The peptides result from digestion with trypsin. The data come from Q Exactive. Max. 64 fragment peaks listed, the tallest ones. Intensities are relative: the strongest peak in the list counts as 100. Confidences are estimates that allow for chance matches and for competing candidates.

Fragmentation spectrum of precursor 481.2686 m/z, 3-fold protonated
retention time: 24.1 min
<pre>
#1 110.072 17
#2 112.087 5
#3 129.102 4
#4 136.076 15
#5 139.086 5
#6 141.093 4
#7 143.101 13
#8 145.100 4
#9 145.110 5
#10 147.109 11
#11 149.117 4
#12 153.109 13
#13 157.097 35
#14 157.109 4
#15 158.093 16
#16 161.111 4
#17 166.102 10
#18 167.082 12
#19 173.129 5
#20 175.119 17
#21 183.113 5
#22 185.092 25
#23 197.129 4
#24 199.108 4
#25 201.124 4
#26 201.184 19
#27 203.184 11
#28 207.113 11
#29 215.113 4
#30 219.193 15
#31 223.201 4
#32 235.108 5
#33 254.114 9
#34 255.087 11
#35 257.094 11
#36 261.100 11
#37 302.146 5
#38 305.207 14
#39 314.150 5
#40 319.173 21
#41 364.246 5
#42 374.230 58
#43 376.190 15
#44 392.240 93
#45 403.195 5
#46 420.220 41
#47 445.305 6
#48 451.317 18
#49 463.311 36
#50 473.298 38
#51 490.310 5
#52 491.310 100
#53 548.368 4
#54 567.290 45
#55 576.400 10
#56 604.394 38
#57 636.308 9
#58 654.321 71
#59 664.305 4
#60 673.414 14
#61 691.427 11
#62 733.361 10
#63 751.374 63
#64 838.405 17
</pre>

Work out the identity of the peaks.
y1: 175.119
y3: 319.173
y4: 420.220
y5: 567.290
y6: 654.321
y7: 751.374
y7 2+: 376.190
y8: 838.405
b1: 392.240
b2: 491.310
b3: 604.394
b4: 691.427
y1-H2O: 157.109
y1-NH3: 158.093
y2-NH3: 215.113
y3-NH3: 302.146
y4-NH3: 403.195
y6-H2O: 636.308
y7-H2O: 733.361
b2-H2O: 473.298
b4-H2O: 673.414
a1: 364.246
a3: 576.400
SP-CO internal: 157.097
SP-H2O internal: 167.082
LS-CO internal: 173.129
LS-H2O internal: 183.113
SP internal: 185.092
LS internal: 201.124
SF-CO internal: 207.113
SF internal: 235.108
imm(R-NH3): 112.087

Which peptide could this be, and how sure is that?
[iTRAQ8plex]-SVLSPSFTSGR
Probability correct: 99%
Could also be: none found